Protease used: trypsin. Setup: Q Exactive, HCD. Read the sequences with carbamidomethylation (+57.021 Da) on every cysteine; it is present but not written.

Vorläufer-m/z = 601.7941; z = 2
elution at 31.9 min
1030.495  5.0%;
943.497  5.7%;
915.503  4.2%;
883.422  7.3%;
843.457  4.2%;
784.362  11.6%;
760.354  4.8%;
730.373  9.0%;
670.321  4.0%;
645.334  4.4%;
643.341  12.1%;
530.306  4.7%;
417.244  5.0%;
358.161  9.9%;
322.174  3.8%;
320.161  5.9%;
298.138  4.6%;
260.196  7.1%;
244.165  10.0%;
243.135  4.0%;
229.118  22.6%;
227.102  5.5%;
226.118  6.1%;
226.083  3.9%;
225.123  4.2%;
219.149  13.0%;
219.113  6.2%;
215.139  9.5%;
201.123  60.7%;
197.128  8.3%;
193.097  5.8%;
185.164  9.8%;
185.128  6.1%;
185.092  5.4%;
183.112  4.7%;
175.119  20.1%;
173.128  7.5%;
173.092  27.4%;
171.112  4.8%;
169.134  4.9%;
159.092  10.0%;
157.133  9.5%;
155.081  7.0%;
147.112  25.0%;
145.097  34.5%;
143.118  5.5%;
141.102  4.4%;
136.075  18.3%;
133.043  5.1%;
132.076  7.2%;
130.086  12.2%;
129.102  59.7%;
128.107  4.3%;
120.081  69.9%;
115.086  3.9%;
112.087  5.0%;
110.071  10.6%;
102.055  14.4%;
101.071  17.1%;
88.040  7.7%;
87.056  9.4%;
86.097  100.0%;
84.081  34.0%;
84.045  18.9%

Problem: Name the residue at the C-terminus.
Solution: Lysine, i.e. K.

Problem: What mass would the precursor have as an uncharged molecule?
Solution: 1201.574 Da; that is (m/z − 1.00728) times 2.

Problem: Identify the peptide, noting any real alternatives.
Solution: TAFVNSCYIK - 90%

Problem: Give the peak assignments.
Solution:
147.112: y1
260.196: y2
670.321: y5
784.362: y6
1030.495: y8
173.092: b2
320.161: b3
129.102: y1-H2O
130.086: y1-NH3
155.081: b2-H2O
145.097: a2
84.081: immonium K-NH3
86.097: immonium L/I
87.056: immonium N
120.081: immonium F
133.043: immonium C(cam)
136.075: immonium Y
Likely interfering peptide: DIELSPEAQAK (2+), giving b2 229.118, b3 358.161, y4 417.244, y6 643.341, y7 730.373, y8 843.457